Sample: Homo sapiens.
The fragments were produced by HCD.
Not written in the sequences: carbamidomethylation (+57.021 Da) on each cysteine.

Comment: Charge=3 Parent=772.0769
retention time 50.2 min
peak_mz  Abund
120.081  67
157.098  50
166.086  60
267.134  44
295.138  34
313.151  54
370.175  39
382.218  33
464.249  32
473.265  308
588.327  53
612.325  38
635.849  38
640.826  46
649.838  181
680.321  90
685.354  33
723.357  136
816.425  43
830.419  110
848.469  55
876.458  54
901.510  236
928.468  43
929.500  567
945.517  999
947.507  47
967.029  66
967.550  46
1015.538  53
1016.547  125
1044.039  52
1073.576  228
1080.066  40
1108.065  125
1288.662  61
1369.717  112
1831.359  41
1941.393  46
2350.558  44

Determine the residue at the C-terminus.
Phenylalanine (F).

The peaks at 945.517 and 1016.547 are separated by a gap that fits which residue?
Gap: 71.030 | Match: alanine (A) | Residue mass: 71.037

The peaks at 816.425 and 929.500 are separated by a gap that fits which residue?
With a residue mass of 113.084, leucine or isoleucine (L/I) matches the gap of 113.075.

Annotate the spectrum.
166.086 -> y(1), 267.134 -> y(2), 848.469 -> y(7), 945.517 -> y(8), 473.265 -> y(8) 2+, 1016.547 -> y(9), 1073.576 -> y(10), 1288.662 -> y(12), 1015.538 -> y(18) 2+, 1044.039 -> y(19) 2+, 1108.065 -> y(21) 2+, 157.098 -> b(2), 588.327 -> b(6), 816.425 -> b(8), 929.500 -> b(9), 649.838 -> b(13) 2+, 1369.717 -> b(14), 685.354 -> b(14) 2+, 464.249 -> y(8)-H2O 2+, 612.325 -> b(12)-H2O 2+, 640.826 -> b(13)-H2O 2+, 901.510 -> a(9), 313.151 -> int(PSQ), 370.175 -> int(PSQG), 382.218 -> int(PQR), 120.081 -> imm. F

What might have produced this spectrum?
VGAGFRPMLPSQGAPQRPLSTF (near certain)

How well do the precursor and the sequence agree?
By calculation the m/z is 772.0757, which means an error of +1.6 ppm.

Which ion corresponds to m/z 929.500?
It is b(9) at m/z 929.500: the first 9 residues (VGAGFRPML), charge 1+.